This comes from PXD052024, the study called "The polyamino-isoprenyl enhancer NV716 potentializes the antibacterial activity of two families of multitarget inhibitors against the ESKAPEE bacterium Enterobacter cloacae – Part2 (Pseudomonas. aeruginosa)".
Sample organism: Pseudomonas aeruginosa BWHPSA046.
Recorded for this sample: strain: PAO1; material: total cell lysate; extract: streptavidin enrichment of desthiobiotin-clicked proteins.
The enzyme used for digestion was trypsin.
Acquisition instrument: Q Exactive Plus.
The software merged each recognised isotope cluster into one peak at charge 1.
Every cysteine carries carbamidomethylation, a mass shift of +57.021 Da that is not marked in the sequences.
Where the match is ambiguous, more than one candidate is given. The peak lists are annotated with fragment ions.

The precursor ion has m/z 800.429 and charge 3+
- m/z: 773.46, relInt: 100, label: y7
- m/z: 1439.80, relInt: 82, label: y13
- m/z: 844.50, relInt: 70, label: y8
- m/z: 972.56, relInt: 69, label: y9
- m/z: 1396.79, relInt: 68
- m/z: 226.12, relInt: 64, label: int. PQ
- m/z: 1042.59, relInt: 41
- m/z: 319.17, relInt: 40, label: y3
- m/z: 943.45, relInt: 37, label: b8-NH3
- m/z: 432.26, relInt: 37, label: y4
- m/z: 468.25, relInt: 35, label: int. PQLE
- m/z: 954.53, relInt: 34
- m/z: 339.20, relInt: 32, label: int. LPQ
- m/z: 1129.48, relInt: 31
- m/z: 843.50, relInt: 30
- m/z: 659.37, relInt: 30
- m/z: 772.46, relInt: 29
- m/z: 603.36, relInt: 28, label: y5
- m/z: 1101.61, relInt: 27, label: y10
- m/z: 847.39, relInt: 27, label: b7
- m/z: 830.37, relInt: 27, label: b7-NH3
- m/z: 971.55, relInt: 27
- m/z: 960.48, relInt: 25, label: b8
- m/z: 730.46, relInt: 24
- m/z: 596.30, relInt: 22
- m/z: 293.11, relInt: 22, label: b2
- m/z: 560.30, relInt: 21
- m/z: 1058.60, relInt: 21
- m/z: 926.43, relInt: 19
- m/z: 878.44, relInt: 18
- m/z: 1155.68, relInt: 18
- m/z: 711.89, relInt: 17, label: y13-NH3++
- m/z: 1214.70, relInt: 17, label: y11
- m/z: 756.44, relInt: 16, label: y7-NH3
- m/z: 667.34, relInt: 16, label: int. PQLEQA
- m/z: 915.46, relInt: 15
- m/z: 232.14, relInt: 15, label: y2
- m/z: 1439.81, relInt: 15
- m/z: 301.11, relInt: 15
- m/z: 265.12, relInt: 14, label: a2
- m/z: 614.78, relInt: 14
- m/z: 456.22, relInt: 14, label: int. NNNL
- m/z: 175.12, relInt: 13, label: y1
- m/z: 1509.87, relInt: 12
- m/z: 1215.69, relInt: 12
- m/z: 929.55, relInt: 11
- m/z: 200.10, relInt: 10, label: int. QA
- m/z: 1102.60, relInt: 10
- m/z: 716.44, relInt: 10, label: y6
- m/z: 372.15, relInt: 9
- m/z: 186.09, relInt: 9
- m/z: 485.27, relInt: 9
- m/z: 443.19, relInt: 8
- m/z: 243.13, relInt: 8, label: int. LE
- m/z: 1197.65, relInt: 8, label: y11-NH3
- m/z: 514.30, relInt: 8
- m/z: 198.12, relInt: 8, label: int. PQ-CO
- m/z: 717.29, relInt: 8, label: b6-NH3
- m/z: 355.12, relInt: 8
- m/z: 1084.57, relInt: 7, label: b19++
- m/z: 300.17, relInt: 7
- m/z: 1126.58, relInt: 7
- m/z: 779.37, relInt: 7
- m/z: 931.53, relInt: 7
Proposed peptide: YEVNNNLLPQLEQAGLK[+43.0058]ISGR (90%)
Chemical formula: C104H171N31O34 | Theoretical neutral mass: 2398.2605 Da | Intensity explained: 59% | Cleavages seen: 14 of 20 | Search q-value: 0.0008 | Protein: CTP synthase (pyrG, Q9HXZ4) | Protein positions: 470-490 | Organism: Pseudomonas aeruginosa | Observed mass: 2398.265 Da | Residues whose order the peaks leave open: Y1-E2, V3-L7, P9-Q10